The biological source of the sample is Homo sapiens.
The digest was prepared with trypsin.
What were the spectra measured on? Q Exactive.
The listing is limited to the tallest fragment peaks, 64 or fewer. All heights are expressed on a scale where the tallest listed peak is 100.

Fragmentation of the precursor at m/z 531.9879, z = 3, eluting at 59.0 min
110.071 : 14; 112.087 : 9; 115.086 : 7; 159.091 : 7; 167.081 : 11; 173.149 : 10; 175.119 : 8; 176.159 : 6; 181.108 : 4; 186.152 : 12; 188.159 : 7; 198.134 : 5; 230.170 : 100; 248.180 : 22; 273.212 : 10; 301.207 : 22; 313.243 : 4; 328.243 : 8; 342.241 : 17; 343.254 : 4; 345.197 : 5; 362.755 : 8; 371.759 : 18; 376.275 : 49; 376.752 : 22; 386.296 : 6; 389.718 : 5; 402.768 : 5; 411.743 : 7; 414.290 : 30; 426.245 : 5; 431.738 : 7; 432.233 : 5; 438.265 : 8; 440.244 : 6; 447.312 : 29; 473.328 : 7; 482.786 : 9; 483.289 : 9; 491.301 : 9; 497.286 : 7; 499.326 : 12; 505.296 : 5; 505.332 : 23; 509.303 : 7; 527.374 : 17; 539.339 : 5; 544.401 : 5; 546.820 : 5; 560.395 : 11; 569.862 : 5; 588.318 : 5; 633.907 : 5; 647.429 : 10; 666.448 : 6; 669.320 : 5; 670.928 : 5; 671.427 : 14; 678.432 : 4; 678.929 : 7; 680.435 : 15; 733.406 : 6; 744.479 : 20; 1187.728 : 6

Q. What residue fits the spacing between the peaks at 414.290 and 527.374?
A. Gap: 113.084 | Match: leucine or isoleucine (L/I) | Residue mass: 113.084

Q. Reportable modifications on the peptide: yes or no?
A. Yes, the peptide carries a TMT 6/10/11-plex tag on the N-terminus, phosphorylation on S5 and a TMT 6/10/11-plex tag on K10.

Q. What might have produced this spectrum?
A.
1. (+229.16)-ALIRS(+79.97)PSLAK(+229.16), firm, 99%

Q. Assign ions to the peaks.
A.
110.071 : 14 unassigned; 112.087 : 9 imm(R-NH3); 115.086 : 7 unassigned; 159.091 : 7 unassigned; 167.081 : 11 unassigned; 173.149 : 10 unassigned; 175.119 : 8 unassigned; 176.159 : 6 unassigned; 181.108 : 4 unassigned; 186.152 : 12 unassigned; 188.159 : 7 unassigned; 198.134 : 5 unassigned; 230.170 : 100 cleaved tag; 248.180 : 22 unassigned; 273.212 : 10 a1; 301.207 : 22 b1; 313.243 : 4 unassigned; 328.243 : 8 unassigned; 342.241 : 17 b4++; 343.254 : 4 unassigned; 345.197 : 5 unassigned; 362.755 : 8 unassigned; 371.759 : 18 unassigned; 376.275 : 49 y1; 376.752 : 22 b5-H3PO4++; 386.296 : 6 a2; 389.718 : 5 unassigned; 402.768 : 5 unassigned; 411.743 : 7 unassigned; 414.290 : 30 b2; 426.245 : 5 unassigned; 431.738 : 7 unassigned; 432.233 : 5 unassigned; 438.265 : 8 unassigned; 440.244 : 6 unassigned; 447.312 : 29 y2; 473.328 : 7 unassigned; 482.786 : 9 unassigned; 483.289 : 9 unassigned; 491.301 : 9 unassigned; 497.286 : 7 unassigned; 499.326 : 12 precursor-H3PO4+++; 505.296 : 5 unassigned; 505.332 : 23 unassigned; 509.303 : 7 unassigned; 527.374 : 17 b3; 539.339 : 5 unassigned; 544.401 : 5 unassigned; 546.820 : 5 unassigned; 560.395 : 11 y3; 569.862 : 5 unassigned; 588.318 : 5 unassigned; 633.907 : 5 unassigned; 647.429 : 10 y4; 666.448 : 6 b4-NH3; 669.320 : 5 unassigned; 670.928 : 5 unassigned; 671.427 : 14 unassigned; 678.432 : 4 unassigned; 678.929 : 7 unassigned; 680.435 : 15 unassigned; 733.406 : 6 unassigned; 744.479 : 20 y5; 1187.728 : 6 unassigned